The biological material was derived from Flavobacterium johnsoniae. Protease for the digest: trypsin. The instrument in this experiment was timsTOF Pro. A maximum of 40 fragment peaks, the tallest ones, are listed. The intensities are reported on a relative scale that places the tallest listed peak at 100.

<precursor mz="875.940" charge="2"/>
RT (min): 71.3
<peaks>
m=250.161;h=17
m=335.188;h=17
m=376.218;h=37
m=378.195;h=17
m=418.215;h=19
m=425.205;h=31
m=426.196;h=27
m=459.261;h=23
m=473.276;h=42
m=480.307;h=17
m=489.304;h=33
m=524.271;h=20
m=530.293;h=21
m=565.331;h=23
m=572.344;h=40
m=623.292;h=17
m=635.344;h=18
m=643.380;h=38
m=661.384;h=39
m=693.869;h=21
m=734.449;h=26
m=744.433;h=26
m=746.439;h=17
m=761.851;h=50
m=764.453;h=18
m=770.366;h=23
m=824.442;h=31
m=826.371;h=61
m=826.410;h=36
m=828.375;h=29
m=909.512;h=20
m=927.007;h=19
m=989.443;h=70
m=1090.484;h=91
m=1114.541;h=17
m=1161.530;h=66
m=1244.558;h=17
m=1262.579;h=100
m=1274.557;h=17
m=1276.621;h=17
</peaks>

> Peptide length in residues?
Residue count: 15.

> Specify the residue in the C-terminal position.
K, that is, lysine.

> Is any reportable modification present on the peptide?
None to report.

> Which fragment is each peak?
1262.579 y11
1090.484 y9
989.443 y8
1161.530 y10
826.371 y7
572.344 b5-H2O
661.384 b6
643.380 b6-H2O
376.218 b3
826.410 y14++
489.304 b4
425.205 y3
744.433 b7-H2O
524.271 y4
1244.558 y11-H2O

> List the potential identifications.
VLYLTATYGNMVDYK
Probability: 0.99

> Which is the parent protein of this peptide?
Pyrrolo-quinoline quinone repeat domain-containing protein (BKM63_02565, A0A1J7CTZ3), residues 369 to 383 (shared; other genes: 1).

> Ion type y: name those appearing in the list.
y3, y4, y7, y8, y9, y10, y11 and y14.

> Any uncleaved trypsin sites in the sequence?
It has none.

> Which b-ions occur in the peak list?
b3, b4 and b6.